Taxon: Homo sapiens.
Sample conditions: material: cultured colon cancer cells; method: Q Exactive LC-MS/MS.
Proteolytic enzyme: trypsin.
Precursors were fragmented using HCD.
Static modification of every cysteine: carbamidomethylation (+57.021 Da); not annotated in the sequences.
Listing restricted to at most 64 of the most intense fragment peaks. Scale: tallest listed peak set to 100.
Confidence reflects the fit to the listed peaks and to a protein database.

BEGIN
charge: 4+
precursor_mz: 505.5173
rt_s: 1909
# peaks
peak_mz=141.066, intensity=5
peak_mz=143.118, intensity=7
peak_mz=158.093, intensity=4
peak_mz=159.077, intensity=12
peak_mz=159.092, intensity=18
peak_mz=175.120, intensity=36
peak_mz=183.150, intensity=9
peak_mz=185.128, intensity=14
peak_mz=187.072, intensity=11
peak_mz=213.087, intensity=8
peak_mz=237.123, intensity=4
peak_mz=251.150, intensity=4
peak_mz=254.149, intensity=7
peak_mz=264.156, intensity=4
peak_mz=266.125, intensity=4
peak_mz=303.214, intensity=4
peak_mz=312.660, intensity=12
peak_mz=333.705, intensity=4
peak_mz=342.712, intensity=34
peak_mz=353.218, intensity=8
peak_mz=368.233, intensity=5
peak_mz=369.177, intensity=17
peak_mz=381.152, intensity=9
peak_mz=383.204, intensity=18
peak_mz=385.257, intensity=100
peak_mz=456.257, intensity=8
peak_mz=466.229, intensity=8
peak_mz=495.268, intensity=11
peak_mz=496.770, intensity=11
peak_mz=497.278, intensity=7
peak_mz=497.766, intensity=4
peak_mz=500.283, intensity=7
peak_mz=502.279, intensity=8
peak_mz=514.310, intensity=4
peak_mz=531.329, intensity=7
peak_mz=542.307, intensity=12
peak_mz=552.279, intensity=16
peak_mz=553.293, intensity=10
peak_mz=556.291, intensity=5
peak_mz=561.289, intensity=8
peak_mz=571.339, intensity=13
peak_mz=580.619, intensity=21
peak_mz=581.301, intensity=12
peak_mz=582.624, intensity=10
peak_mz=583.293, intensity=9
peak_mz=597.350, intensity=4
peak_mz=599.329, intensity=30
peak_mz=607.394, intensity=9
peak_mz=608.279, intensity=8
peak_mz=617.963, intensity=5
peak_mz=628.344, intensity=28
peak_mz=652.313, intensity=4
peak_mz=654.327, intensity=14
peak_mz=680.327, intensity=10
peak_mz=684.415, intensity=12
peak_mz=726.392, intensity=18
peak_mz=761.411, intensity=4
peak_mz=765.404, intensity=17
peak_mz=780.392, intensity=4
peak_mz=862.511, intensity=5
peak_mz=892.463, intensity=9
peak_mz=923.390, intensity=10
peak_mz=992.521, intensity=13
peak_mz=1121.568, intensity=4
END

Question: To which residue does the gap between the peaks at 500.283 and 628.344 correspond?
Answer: The spacing of 128.061 matches glutamine (Q), whose residue mass is 128.059.

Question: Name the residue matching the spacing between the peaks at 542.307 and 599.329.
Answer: The two peaks differ by 57.022; this matches glycine (G), residue mass 57.021.

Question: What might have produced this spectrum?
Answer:
1. RKGAEGLGEEGGLHQDPLR: firm, 99%

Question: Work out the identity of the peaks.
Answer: 385.257: y3; 175.120: y1; 599.329: b6; 628.344: y5; 383.204: y6 2+; 765.404: y6; 552.279: y10-H2O 2+; 654.327: y12 2+; 992.521: y9; 542.307: b5; 159.077: internal EG-CO; 187.072: internal EG; 496.770: y9 2+; 381.152: internal HQD; 561.289: y10 2+; 213.087: internal DP; 500.283: y4; 368.233: y3-NH3; 266.125: internal HQ; 158.093: y1-NH3; 1121.568: y10; 514.310: a5; 251.150: internal LH

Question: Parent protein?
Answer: Ubiquitin carboxyl-terminal hydrolase 36 (USP36, Q9P275), residues 917 to 935.

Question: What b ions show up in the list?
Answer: b5 and b6.

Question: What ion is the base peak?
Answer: Peak m/z 385.257 -> y3: the last 3 residues (PLR), charge 1+.